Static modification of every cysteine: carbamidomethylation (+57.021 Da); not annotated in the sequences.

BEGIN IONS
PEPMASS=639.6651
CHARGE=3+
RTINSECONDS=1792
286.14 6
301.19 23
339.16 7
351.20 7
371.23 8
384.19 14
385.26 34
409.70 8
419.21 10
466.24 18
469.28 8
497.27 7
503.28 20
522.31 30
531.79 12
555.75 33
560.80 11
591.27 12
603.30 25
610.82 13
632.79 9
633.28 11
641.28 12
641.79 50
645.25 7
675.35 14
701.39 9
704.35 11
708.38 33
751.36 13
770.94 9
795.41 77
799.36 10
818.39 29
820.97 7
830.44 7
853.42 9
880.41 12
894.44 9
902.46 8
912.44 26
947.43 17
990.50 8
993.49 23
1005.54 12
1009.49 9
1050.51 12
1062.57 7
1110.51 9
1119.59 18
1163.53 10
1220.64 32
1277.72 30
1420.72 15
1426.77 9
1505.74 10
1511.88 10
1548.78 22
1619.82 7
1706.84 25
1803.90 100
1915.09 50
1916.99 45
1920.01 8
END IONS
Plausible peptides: {"LPSAGAAETGGPLSGEHPLR": 0.99}
Calculated mass: 1915.9752 Da | Precursor error: -0.9 ppm | Backbone bonds with an ion: 15 of 19 | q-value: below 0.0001 | Protein match: histidine kinase (CCNA_00760, A0A0H3C5H6) | Order not shown by the fragments: G5-A6, G15-E16, P18-R20
Identified fragments: 385.26 is y3; 522.31 is y4; 708.38 is y6; 795.41 is y7; 1005.54 is y9; 503.28 is y9²⁺; 1062.57 is y10; 531.79 is y10²⁺; 1119.59 is y11; 1220.64 is y12; 610.82 is y12²⁺; 675.35 is y13²⁺; 1420.72 is y14; 1548.78 is y16; 1619.82 is y17; 1706.84 is y18; 1803.90 is y19; 902.46 is y19²⁺; 497.27 is b6; 912.44 is b11; 1009.49 is b12; 351.20 is b4-H2O; 894.44 is b11-H2O; 1916.99 is precursor; 384.19 is int(PSAGA)

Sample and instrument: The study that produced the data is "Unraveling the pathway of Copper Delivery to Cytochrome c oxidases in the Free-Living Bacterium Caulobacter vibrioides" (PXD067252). Sample organism: Caulobacter vibrioides NA1000. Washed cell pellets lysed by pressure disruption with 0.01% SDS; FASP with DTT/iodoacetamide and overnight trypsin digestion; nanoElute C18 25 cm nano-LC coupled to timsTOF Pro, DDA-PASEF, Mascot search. The sample: strain: NA1000; material: whole cells. enzyme=trypsin. Spectra from timsTOF Pro.